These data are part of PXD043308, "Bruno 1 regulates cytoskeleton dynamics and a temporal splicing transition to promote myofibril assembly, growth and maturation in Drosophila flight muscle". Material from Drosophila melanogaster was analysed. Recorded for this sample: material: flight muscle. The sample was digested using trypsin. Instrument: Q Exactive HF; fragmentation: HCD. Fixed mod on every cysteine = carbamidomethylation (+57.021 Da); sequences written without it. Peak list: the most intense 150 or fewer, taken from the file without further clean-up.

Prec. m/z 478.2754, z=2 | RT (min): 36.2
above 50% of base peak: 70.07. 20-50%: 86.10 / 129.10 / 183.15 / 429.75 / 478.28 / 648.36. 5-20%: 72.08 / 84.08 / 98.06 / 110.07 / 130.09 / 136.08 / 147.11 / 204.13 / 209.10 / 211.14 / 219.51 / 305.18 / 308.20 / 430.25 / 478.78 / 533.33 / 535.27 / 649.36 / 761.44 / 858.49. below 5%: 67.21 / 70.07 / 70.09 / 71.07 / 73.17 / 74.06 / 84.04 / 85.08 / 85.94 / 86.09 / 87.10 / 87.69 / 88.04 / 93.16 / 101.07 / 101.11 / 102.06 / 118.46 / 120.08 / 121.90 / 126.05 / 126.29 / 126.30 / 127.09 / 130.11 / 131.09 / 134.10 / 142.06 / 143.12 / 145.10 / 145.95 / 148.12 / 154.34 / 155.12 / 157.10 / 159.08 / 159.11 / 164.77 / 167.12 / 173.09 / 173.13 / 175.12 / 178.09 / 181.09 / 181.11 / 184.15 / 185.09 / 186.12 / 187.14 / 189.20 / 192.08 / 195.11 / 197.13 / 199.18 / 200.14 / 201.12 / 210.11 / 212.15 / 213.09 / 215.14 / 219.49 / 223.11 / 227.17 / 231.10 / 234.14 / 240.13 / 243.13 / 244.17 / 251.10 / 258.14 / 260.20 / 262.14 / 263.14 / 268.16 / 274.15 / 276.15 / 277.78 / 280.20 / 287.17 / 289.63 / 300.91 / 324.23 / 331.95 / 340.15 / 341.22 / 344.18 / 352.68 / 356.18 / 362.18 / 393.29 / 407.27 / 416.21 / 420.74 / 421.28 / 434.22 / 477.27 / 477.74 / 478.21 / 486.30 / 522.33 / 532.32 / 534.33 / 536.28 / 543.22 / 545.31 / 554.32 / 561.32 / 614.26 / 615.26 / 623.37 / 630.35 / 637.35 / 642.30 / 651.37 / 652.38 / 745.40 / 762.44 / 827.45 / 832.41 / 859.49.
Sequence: PPILTETGK (confidence 99%)
Modified residues: none
Monoisotopic mass: 954.5386 Da
Matched intensity: 72%
Bonds covered: 8 of 8
Peptide ends: one end was not made by the enzyme
Explained peaks:
m/z 147.11: y(1)
m/z 204.13: y(2)
m/z 305.18: y(3)
m/z 434.22: y(4)
m/z 535.27: y(5)
m/z 648.36: y(6)
m/z 761.44: y(7)
m/z 858.49: y(8)
m/z 429.75: y(8)++
m/z 195.11: b(2)
m/z 308.20: b(3)
m/z 421.28: b(4)
m/z 522.33: b(5)
m/z 651.37: b(6)
m/z 129.10: y(1)-H2O
m/z 130.09: y(1)-NH3
m/z 186.12: y(2)-H2O
m/z 287.17: y(3)-H2O
m/z 416.21: y(4)-H2O
m/z 209.10: y(4)-NH3++
m/z 420.74: y(8)-H2O++
m/z 167.12: a(2)
m/z 280.20: a(3)
m/z 393.29: a(4)
m/z 478.28: parent++
m/z 159.08: int. TG
m/z 183.15: int. PI-CO
m/z 187.14: int. LT-CO
m/z 197.13: int. LT-H2O
m/z 199.18: int. IL-CO
m/z 211.14: int. PI
m/z 213.09: int. TE-H2O
m/z 215.14: int. LT
m/z 227.17: int. IL
m/z 231.10: int. TE
m/z 324.23: int. PIL
m/z 344.18: int. LTE
m/z 554.32: int. PILTE
m/z 70.07: immonium P
m/z 74.06: immonium T
m/z 84.04: immonium E-H2O
m/z 84.08: immonium K-NH3
m/z 86.10: immonium L/I
m/z 101.11: immonium K
m/z 102.06: immonium E
m/z 71.07: immonium P iso1
m/z 85.08: immonium K-NH3 iso1
m/z 87.10: immonium L/I iso1
m/z 130.11: y(1)-H2O iso1
m/z 131.09: y(1)-NH3 iso1
m/z 148.12: y(1) iso1
m/z 184.15: int. PI-CO iso1
m/z 212.15: int. PI iso1
m/z 430.25: y(8)++ iso1
m/z 478.78: parent++ iso1
m/z 649.36: y(6) iso1
m/z 652.38: b(6) iso1
m/z 762.44: y(7) iso1